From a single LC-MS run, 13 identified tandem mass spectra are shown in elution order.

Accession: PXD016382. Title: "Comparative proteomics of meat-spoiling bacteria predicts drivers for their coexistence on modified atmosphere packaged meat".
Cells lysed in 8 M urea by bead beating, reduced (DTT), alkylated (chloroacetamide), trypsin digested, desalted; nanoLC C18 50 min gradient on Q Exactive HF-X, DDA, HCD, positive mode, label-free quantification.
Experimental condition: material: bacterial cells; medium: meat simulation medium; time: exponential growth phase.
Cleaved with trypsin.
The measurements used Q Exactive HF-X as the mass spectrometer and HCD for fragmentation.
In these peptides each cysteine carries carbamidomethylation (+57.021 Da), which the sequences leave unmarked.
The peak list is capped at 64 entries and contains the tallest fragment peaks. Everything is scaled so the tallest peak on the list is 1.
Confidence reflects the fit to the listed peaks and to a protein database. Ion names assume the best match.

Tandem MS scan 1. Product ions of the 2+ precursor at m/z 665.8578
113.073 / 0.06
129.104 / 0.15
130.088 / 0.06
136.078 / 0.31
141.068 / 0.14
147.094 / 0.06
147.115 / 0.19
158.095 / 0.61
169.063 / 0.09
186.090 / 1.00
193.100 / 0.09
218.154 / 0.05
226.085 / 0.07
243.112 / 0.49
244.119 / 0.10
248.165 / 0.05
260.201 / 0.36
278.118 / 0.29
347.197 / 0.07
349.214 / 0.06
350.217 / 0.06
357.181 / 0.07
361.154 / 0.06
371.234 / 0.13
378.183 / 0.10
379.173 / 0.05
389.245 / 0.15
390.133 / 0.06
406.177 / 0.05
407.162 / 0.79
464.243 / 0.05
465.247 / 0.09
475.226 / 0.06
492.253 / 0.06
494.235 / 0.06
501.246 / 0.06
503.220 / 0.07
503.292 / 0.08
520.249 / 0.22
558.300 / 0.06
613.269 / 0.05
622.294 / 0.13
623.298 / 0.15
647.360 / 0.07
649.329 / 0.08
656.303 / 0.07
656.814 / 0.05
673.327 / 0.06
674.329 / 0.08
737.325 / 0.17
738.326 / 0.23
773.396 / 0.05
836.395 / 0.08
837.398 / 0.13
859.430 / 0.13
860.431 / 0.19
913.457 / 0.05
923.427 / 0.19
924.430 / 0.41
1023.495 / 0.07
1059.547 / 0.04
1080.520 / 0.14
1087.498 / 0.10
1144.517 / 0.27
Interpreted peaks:
147.115,y1
141.068,b2-H2O
130.088,y1-NH3
218.154,y2
1059.547,y10
Peptide: GTISDKDDAPLAK
ID confidence: very likely, 90%
Runners-up: none
Formula: C56H95N15O22
Precursor mass error: +17.6 ppm
Protein: Penicillin-binding transpeptidase domain-containing protein (BTBSAS_150067, A0A1D2KUQ2)
Protein positions: 171-183
Stretches of unproven order: G1-I3, S4-L11

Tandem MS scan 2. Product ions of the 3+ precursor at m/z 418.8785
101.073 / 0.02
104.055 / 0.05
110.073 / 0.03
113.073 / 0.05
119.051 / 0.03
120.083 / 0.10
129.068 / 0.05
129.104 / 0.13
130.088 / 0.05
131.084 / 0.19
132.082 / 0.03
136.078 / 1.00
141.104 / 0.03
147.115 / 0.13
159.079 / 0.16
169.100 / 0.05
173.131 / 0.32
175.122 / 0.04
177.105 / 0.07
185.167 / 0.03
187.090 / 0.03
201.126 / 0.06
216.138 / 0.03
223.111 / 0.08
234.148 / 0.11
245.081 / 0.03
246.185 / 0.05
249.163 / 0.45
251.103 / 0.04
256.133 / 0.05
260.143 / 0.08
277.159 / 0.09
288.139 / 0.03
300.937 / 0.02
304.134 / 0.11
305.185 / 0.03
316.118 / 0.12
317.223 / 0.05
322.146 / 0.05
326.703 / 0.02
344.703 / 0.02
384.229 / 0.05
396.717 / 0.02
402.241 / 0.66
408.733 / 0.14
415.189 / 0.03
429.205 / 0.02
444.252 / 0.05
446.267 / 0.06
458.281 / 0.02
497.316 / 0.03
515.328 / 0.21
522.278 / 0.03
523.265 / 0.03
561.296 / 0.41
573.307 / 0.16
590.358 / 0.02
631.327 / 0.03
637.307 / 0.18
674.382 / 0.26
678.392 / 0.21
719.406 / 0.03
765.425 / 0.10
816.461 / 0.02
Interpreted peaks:
147.115,y1
234.148,y2
130.088,y1-NH3
104.055,Imm-M
216.138,y2-H2O
523.265,y5
Peptide: KVNQMMSAMSK
ID confidence: very likely, 90%
Runners-up: none
Formula: C50H91N15O16S3
Precursor mass error: +16.4 ppm
Stretches of unproven order: K1-M6, S7-M9

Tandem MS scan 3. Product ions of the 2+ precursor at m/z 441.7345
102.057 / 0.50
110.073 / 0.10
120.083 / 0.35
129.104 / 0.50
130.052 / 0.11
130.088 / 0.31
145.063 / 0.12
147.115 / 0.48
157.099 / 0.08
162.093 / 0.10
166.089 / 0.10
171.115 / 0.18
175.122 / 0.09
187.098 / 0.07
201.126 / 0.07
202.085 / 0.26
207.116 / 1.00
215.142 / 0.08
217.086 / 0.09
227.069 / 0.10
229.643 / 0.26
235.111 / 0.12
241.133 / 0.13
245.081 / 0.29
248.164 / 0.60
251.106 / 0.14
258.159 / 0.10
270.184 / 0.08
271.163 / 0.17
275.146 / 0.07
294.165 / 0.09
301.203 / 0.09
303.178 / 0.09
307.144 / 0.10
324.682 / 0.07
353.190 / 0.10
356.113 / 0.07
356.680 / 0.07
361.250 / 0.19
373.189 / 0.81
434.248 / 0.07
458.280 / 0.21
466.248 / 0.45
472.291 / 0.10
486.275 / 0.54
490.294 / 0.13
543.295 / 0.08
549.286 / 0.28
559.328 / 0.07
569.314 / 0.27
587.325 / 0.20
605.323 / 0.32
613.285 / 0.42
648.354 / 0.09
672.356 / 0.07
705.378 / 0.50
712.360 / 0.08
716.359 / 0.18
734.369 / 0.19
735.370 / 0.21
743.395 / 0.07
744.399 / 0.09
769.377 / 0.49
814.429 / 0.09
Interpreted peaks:
705.378,y7-CH4SO
769.377,y7
466.248,y4
613.285,y5
549.286,y5-CH4SO
171.115,b2
307.144,y5²⁺
175.122,y1
648.354,y6-CH4SO
303.178,y3
712.360,y6
270.184,b3
356.680,y6²⁺
324.682,y6-CH4SO²⁺
275.146,y5-CH4SO²⁺
Peptide: IGVM(+15.99)YAGR
ID confidence: very likely, 90%
Runners-up: none
Formula: C38H63N11O11S
Precursor mass error: +13.0 ppm
Protein: ABC transporter ATP-binding protein (oppF, A0A1D2KE04)
Protein positions: 225-232
Stretches of unproven order: A6-G7
Likely also present: TRDLTEDELTK/3 at m/z 440.90, with y1 147.115, y2 248.164, b2 258.159, y3 361.250, b3 373.189, b4 486.275, y4 490.294, b5 587.325, y5 605.323, y6 734.369

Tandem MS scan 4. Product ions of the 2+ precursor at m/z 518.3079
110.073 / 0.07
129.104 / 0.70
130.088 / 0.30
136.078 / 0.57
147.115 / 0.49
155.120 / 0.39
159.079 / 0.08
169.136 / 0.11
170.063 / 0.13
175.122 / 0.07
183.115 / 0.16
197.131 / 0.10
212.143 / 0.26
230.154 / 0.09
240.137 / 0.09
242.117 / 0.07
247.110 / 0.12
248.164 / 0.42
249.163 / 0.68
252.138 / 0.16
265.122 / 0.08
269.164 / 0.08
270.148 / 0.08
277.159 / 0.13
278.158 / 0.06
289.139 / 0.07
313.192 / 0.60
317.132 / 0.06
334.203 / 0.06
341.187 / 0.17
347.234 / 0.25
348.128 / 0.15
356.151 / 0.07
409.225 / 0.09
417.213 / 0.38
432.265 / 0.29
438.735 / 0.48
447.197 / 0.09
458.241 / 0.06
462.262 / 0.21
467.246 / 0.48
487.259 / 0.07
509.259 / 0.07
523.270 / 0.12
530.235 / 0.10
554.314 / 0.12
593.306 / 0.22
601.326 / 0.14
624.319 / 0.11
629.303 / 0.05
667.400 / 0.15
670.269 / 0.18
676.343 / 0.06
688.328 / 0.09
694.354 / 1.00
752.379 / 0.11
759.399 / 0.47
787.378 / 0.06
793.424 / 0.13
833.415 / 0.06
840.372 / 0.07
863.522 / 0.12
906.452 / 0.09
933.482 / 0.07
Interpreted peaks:
432.265,y7²⁺
252.138,b3-H2O
667.400,y5
554.314,y4
863.522,y7
270.148,b3
175.122,y1
110.073,Imm-H
334.203,y5²⁺
Peptide: ATPVIHELR
ID confidence: very likely, 90%
Runners-up: none
Formula: C46H78N14O13
Precursor mass error: +13.5 ppm
Protein: Glutamyl-tRNA reductase (hemA, A0A1D2KTM0)
Protein positions: 338-346
Stretches of unproven order: A1-T2, H6-L8

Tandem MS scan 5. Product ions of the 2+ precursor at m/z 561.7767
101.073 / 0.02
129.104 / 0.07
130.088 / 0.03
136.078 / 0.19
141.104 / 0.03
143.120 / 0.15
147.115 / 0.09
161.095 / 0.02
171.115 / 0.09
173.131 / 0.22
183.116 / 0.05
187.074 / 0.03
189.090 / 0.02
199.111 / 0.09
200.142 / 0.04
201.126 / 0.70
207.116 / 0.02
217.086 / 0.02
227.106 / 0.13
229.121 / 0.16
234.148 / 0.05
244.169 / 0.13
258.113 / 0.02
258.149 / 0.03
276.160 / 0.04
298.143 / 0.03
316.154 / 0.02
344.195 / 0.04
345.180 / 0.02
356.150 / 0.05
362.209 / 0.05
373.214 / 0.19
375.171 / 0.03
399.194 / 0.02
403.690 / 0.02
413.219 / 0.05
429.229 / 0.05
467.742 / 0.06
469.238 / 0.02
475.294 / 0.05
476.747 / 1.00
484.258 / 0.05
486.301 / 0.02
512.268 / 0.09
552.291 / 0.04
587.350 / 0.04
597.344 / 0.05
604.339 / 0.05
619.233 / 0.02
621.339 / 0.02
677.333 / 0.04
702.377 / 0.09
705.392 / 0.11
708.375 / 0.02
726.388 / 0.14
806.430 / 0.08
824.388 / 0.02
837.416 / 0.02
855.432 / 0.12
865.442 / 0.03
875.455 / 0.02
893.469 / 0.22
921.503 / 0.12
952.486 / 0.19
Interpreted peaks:
373.214,y3
136.078,Imm-Y
147.115,y1
702.377,y6
129.104,y1-H2O
276.160,y2
587.350,y5
258.149,y2-H2O
130.088,y1-NH3
865.442,y7
187.074,b2
486.301,y4
258.113,b3
Peptide: EGAYDTLPEK
ID confidence: very likely, 90%
Runners-up: none
Formula: C49H75N11O19
Precursor mass error: +13.2 ppm
Stretches of unproven order: E1-G2
Likely also present: DLSTTEIQSK/2 at m/z 561.30, with b2 229.121, y2 234.148, b3 316.154, y3 362.209, y4 475.294, y5 604.339, y6 705.392, y8 893.469

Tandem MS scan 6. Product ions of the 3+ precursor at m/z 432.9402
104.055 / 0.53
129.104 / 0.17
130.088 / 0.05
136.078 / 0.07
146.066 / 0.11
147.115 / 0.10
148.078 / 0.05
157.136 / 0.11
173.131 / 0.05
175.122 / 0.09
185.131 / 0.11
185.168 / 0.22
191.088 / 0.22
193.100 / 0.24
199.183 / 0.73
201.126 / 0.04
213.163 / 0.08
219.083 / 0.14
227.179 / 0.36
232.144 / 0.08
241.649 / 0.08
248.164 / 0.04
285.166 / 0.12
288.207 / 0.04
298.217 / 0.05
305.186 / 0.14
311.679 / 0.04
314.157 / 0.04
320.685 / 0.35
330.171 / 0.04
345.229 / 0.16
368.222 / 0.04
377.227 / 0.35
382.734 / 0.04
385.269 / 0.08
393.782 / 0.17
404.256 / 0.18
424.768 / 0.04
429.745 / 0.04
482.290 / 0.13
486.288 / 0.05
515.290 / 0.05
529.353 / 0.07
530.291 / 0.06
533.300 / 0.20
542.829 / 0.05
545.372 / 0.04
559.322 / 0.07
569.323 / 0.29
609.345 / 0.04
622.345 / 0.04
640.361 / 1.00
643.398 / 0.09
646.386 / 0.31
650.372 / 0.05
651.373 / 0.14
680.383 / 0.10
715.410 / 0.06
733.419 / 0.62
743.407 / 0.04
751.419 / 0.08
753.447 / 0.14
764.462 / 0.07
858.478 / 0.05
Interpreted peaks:
185.168,a2
129.104,y1-H2O
147.115,y1
213.163,b2
486.288,y9²⁺
130.088,y1-NH3
858.478,y8
542.829,y10²⁺
201.126,y2-NH3
429.745,y8²⁺
Peptide: IVILAEKPSQAK
ID confidence: very likely, 90%
Runners-up: none
Formula: C59H105N15O17
Precursor mass error: +13.5 ppm
Protein: DNA topoisomerase (CNY62_01530, A0A1D2LZI6)
Protein positions: 3-14
Stretches of unproven order: I1-V2, A5-A11

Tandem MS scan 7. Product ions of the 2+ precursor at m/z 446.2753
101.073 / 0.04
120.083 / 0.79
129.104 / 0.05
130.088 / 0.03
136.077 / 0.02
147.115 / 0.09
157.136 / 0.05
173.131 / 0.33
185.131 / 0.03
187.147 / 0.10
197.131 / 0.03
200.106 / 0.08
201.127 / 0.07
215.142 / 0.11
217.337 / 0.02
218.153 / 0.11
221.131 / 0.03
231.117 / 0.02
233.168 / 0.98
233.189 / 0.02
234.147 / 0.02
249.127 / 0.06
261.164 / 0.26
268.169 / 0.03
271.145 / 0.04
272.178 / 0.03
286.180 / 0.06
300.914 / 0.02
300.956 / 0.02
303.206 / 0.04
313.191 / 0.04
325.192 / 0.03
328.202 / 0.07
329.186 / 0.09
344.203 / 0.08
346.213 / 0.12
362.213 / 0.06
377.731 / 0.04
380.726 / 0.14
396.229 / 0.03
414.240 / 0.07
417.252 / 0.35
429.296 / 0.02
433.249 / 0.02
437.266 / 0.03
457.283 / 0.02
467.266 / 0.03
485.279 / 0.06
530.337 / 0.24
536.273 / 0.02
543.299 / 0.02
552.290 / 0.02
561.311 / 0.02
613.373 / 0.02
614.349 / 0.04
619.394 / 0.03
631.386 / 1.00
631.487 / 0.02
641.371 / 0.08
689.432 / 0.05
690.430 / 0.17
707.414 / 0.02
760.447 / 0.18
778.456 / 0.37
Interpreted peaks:
631.386,y6
233.168,a2
120.083,Imm-F
778.456,y7
417.252,y4
261.164,b2
530.337,y5
760.447,y7-H2O
380.726,y7-H2O²⁺
346.213,y3
215.142,int TL
218.153,y2
187.147,int TL-CO
147.115,y1
329.186,y3-NH3
200.106,int AQ
344.203,b3-H2O
201.127,y2-NH3
328.202,y3-H2O
414.240,int TLAQ
362.213,b3
249.127,int FT
286.180,int TLA
129.104,y1-H2O
157.136,int LA-CO
101.073,Imm-Q
313.191,int LAQ
271.145,int AQA
437.266,parent-H2O²⁺
197.131,int TL-H2O
185.131,int LA
221.131,int FT-CO
268.169,int TLA-H2O
130.088,y1-NH3
613.373,y6-H2O
433.249,int FTLA
457.283,b4-H2O
231.117,int FT-H2O
Peptide: IFTLAQAK
ID confidence: near certain, 99%
Runners-up: none
Formula: C42H70N10O11
Precursor mass error: +15.1 ppm
Protein: Cytidylate kinase (cmk, A0A1D2LVR7)
Protein positions: 217-224
Stretches of unproven order: none

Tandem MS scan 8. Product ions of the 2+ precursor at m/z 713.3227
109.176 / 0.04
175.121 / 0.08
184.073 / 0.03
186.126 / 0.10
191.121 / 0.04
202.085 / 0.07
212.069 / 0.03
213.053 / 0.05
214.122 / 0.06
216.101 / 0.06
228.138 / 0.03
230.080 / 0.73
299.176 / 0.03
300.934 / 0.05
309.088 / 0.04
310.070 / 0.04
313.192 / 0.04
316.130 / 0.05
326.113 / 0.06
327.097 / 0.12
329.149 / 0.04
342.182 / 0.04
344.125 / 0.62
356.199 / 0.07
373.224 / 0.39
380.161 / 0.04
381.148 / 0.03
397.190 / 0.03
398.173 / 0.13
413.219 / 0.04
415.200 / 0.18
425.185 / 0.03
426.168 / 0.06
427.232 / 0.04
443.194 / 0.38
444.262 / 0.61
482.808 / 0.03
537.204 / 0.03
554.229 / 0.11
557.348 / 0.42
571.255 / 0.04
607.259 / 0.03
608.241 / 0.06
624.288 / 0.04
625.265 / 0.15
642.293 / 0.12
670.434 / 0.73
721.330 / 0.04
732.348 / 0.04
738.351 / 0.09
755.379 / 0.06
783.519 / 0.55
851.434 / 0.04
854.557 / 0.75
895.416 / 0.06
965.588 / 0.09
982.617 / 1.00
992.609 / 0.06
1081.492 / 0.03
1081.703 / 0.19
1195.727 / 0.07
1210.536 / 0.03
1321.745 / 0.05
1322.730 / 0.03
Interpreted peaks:
175.121,y1
895.416,y6
216.101,b2
732.348,y5
1081.492,y7
1210.536,y8
Peptide: NTEWYDQWQR
ID confidence: very likely, 90%
Runners-up: none
Formula: C64H84N18O20
Precursor mass error: +14.0 ppm
Protein: 2-succinyl-5-enolpyruvyl-6-hydroxy-3-cyclohexene-1-carboxylate synthase (menD, A0A1D2LSD9)
Protein positions: 356-365
Stretches of unproven order: N1-T2, D6-Q9
Likely also present: NDNVQAIIIAPTR/2 at m/z 712.91, with b2 230.080, b3 344.125, y3 373.224, b4 443.194, y4 444.262, y5 557.348, b5 571.255, b6 642.293, y6 670.434, b7 755.379, y7 783.519, y8 854.557, y9 982.617, y11 1195.727

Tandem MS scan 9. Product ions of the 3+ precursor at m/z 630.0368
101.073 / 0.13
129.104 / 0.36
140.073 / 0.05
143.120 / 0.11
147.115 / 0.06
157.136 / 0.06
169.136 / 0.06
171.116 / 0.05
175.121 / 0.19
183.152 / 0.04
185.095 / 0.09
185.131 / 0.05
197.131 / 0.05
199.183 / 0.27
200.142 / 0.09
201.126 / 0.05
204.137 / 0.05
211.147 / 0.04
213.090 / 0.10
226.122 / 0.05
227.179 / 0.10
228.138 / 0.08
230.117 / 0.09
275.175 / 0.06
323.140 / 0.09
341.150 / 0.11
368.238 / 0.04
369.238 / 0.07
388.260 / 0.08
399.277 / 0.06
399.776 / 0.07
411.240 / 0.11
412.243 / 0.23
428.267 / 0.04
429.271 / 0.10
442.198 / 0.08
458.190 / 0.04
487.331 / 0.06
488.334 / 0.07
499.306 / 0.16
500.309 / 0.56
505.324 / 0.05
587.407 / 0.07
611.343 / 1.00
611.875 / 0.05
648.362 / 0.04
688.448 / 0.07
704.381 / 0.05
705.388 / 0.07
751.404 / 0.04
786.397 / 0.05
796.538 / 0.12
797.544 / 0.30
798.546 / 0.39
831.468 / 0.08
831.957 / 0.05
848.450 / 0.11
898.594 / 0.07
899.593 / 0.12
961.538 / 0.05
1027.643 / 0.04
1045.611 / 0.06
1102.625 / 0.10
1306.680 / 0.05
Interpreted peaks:
129.104,y1-H2O
199.183,a2
227.179,b2
831.468,y14²⁺
147.115,y1
961.538,y8
1306.680,y11
751.404,y6
Peptide: LIINKPTM(+15.99)PIEFTLNK
ID confidence: very likely, 90%
Runners-up: none
Formula: C87H146N20O24S
Precursor mass error: +18.3 ppm
Protein: DUF4318 domain-containing protein (CNY62_05375, A0A1D2LP85)
Protein positions: 46-61
Stretches of unproven order: I3-K5, P6-M8, P9-I10, E11-N15

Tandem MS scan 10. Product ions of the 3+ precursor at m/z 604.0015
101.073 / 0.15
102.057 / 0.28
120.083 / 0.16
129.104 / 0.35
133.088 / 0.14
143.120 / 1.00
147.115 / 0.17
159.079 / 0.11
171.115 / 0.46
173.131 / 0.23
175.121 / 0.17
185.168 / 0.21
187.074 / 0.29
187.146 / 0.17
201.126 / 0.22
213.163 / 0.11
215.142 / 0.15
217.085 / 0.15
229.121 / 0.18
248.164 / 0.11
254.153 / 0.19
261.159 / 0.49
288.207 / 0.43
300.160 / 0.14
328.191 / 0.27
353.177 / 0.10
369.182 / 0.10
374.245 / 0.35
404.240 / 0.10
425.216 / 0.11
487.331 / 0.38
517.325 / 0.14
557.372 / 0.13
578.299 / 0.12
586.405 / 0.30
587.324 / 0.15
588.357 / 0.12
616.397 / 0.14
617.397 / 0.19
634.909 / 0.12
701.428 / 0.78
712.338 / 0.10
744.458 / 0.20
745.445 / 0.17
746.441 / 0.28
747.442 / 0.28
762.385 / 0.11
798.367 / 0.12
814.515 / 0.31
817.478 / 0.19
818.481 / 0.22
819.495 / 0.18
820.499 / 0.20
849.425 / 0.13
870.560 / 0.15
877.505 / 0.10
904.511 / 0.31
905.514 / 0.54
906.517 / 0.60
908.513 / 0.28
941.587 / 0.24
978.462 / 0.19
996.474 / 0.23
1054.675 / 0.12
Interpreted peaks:
701.428,y6
261.159,y2
171.115,a2
487.331,y4
374.245,y3
129.104,y1-H2O
814.515,y7
586.405,y5
102.057,Imm-E
328.191,int IDV
996.474,b9
978.462,b9-H2O
147.115,y1
849.425,b8-H2O
578.299,b5
762.385,b7-H2O
425.216,b8-H2O²⁺
Peptide: TPHELTTSEIDVLINK
ID confidence: very likely, 90%
Runners-up: none
Formula: C79H132N20O28
Precursor mass error: +16.9 ppm
Protein: NADH:flavin oxidoreductase/NADH oxidase (yqjM, A0A1D2KKF0)
Protein positions: 130-145
Stretches of unproven order: T1-L5, T6-E9
Likely also present: AVEELTLIAGQKPVITK/3 at m/z 604.04, with y2 248.164, b3 300.160, y5 557.372, y9 941.587, y10 1054.675

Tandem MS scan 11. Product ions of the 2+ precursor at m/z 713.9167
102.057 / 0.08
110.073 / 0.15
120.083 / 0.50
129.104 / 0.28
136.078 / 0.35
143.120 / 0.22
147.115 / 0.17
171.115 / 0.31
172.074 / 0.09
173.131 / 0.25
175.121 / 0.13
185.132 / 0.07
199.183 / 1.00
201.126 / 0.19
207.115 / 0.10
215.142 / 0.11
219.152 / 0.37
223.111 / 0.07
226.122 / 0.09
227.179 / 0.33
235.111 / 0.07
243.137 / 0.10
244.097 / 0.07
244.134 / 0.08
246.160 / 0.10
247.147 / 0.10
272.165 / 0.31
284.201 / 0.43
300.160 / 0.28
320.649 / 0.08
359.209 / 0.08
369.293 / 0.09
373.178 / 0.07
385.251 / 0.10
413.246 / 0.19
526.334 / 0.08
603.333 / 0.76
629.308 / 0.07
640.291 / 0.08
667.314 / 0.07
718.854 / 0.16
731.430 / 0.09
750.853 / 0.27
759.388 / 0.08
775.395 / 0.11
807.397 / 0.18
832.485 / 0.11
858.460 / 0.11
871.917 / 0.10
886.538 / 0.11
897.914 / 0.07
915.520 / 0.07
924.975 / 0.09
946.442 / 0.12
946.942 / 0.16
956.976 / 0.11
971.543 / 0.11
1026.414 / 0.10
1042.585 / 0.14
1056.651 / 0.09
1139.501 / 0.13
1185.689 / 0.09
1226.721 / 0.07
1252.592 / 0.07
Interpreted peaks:
120.083,Imm-F
272.165,b3
129.104,y1-H2O
173.131,a2
201.126,b2
147.115,y1
110.073,Imm-H
1042.585,y9
971.543,y8
858.460,y7
385.251,b4
759.388,y6
Peptide: SIALALVNHDVFK
ID confidence: near certain, 99%
Runners-up: none
Formula: C66H107N17O18
Precursor mass error: +14.6 ppm
Protein: Aminomethyltransferase (gcvT, A0A2X0S375)
Protein positions: 324-336
Stretches of unproven order: S1-I2, N8-F12
Likely also present: IIGLELGADDYM(+15.99)TKPFSPR/3 at m/z 713.71, with y1 175.121, b2 227.179, b3 284.201, y3 359.209, b5 526.334, y5 603.333, y6 731.430, y7 832.485

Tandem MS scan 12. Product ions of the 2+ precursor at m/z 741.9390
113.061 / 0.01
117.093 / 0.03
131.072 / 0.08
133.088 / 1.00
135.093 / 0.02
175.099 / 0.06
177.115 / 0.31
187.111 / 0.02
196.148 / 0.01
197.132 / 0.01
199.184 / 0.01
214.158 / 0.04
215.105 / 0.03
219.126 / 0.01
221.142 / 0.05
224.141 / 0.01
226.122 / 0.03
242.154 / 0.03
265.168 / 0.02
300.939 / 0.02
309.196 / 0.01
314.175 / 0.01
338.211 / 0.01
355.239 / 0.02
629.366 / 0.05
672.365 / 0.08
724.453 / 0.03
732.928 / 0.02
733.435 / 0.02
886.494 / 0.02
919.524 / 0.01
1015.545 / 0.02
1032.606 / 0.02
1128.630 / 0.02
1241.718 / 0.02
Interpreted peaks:
672.365,y6
214.158,a2
242.154,b2
1128.630,y10
1015.545,y9
1241.718,y11
886.494,y8
733.435,parent-H2O²⁺+i
355.239,b3
732.928,parent-H2O²⁺
338.211,b3-NH3
224.141,b2-H2O
Peptide: QIILETIPGLEEK
ID confidence: very likely, 90%
Runners-up: none
Formula: C67H115N15O22
Precursor mass error: +19.8 ppm
Protein: YdhG-like domain-containing protein (BTBSAS_50038, A0A1D2KM97)
Protein positions: 27-39
Stretches of unproven order: Q1-I2, T6-I7, P8-K13

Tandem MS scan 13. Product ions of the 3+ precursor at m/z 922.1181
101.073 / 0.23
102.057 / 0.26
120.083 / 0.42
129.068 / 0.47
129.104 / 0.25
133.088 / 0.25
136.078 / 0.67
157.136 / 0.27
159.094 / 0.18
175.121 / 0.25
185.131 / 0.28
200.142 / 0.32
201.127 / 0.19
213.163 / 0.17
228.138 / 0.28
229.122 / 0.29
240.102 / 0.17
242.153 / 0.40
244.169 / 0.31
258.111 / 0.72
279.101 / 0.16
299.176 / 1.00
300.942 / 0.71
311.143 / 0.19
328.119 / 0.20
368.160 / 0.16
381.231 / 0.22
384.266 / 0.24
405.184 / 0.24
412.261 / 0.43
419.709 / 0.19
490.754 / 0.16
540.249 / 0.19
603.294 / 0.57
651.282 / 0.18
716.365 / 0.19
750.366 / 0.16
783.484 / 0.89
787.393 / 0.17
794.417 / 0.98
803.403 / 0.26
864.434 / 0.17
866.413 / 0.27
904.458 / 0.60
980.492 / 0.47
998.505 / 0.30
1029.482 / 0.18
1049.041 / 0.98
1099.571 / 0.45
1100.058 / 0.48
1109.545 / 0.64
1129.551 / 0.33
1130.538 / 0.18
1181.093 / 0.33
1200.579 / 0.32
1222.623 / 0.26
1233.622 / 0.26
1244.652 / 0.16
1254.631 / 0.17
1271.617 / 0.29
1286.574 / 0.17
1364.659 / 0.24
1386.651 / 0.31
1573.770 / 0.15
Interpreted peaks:
794.417,y6
258.111,b3
136.078,Imm-Y
1109.545,y8
603.294,y9-NH3²⁺
980.492,y7
129.068,b2
120.083,Imm-F
866.413,b8
1222.623,y9
102.057,Imm-E
175.121,y1
101.073,a2
311.143,b4-H2O
1029.482,b9
159.094,Imm-W
240.102,b3-H2O
1286.574,b11
490.754,y7²⁺
Peptide: GAEAFKDFYEQQQIEWPMFLMR
ID confidence: very likely, 90%
Runners-up: none
Formula: C128H182N30O35S2
Precursor mass error: +18.1 ppm
Protein: DNA primase (dnaG, A0A2X0PY11)
Protein positions: 361-382
Stretches of unproven order: G1-A2, A4-F8, E10-Q11, P17-M21